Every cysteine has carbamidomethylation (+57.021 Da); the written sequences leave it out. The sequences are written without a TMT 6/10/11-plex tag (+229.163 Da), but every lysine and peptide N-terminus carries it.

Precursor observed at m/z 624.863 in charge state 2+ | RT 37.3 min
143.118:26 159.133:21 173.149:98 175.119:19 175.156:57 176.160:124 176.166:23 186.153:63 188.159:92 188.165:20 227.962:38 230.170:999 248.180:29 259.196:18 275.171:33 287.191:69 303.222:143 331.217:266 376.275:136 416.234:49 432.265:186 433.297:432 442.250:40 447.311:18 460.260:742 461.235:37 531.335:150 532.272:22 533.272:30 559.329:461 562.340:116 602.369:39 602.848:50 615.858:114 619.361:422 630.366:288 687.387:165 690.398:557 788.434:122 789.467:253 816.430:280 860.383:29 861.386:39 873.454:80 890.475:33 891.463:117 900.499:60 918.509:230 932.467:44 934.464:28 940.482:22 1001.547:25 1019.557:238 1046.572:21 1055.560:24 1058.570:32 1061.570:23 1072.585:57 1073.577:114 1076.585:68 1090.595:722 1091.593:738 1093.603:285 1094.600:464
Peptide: TEVAGEGK
ID confidence: 0.99
Modified residues: only the fixed ones
Chemical formula: C48[13C]8H95N11[15N]2O18
Calculated monoisotopic mass: 1247.7127 Da
Matched intensity: 61%
Backbone bonds with an ion: 7 of 7
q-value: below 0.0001
Source protein: Probable enoyl-CoA hydratase, mitochondrial (Echs1, Q7JR58)
Location: 43-50
Species: Drosophila melanogaster
Measured neutral mass: 1247.711 Da
Stretches of unproven order: none
Identified fragments:
mz,ion
230.170,cleaved tag
303.222,a1
331.217,b1
376.275,y1
432.265,a2
433.297,y2
442.250,b2-18
460.260,b2
531.335,a3
559.329,b3
562.340,y3
602.369,a4
615.858,p-18^2
619.361,y4
630.366,b4
687.387,b5
690.398,y5
788.434,a6
789.467,y6
816.430,b6
873.454,b7
900.499,y7-18
918.509,y7

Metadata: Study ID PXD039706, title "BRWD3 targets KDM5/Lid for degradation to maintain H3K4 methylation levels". The sample comes from Drosophila melanogaster. Conditions of this sample: material: embryos; time: 18-24 h after egg laying; extract: anti-HA immunoprecipitation; mixed conditions: BRWD3-HA IP and Oregon-R control IP, 3 replicates each. The digestion used trypsin. Run on Orbitrap Fusion, fragmented with HCD.